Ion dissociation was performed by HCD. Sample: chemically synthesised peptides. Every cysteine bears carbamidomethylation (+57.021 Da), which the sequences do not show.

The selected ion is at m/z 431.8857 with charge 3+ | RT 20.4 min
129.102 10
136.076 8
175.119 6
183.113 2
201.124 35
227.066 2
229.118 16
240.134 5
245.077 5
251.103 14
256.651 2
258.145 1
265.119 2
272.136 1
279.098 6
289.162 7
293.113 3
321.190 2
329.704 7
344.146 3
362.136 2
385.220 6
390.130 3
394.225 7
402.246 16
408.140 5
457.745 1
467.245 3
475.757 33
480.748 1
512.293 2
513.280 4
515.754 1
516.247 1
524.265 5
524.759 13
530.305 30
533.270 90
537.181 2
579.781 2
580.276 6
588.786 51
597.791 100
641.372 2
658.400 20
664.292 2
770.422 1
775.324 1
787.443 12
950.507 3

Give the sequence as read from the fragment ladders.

Precursor m/z 431.8857 at 3+ works out to 1292.635 Da neutral mass.

y series read C-terminus first; origin at water plus a proton (19.018):
y1 175.119: +156.101 = R
y2 289.162: +114.043 = N
y3 402.246: +113.084 = L/I
y4 530.305: +128.059 = Q
y5 658.400: +128.095 = K
y6 787.443: +129.043 = E
y7 950.507: +163.064 = Y
Delta mass, final y ion to intact peptide (MH+): 343.14 = a gap (residues unknown)

b series from the N-terminal end, starting value H+ (1.007):
b2 229.118: +228.111 = a gap (could be D + L/I, or E + V, or M + P, in either order)
b3 344.146: +115.028 = D

Sequence with mass gaps: [228.111]DYEKQLNR. Mass does not tell L from I, so L stands for either.

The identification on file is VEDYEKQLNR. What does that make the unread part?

228.111 = VE (calculated 228.111)
Its calculated mass is 1292.636 Da, and the precursor gives 1292.635.

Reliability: firm
Ion assignments:
- 175.119: y1
- 289.162: y2
- 402.246: y3
- 530.305: y4
- 658.400: y5
- 329.704: y5(2+)
- 787.443: y6
- 394.225: y6(2+)
- 950.507: y7
- 475.757: y7(2+)
- 533.270: y8(2+)
- 597.791: y9(2+)
- 229.118: b2
- 344.146: b3
- 272.136: y2-17
- 385.220: y3-17
- 512.293: y4-18
- 513.280: y4-17
- 641.372: y5-17
- 321.190: y5-17(2+)
- 770.422: y6-17
- 467.245: y7-17(2+)
- 524.265: y8-18(2+)
- 524.759: y8-17(2+)
- 588.786: y9-18(2+)
- 201.124: a2
- 227.066: internal ED-18
- 240.134: internal EK-18
- 245.077: internal ED
- 251.103: internal DY-28
- 258.145: internal EK
- 265.119: internal YE-28
- 279.098: internal DY
- 293.113: internal YE
- 390.130: internal EDY-18
- 408.140: internal EDY
- 537.181: internal EDYE
- 136.076: immonium Y